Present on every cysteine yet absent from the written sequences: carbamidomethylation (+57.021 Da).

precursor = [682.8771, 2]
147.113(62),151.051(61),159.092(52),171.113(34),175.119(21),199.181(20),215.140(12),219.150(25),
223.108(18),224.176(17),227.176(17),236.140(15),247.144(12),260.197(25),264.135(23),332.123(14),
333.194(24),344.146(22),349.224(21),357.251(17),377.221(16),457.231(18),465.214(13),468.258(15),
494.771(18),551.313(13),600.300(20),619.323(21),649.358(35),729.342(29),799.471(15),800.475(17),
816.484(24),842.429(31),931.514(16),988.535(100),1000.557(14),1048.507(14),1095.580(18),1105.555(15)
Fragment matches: none
Possible sequences: unidentified
Precursor neutral mass: 1363.740 Da

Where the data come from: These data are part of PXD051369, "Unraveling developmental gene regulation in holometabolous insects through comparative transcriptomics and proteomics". Source species: Bombyx mori. Recorded for this sample: material: whole animal; time: pupa, day 3 post-pupation; stage: pupa. Proteins were digested with trypsin. Setup: Orbitrap Exploris 480, HCD.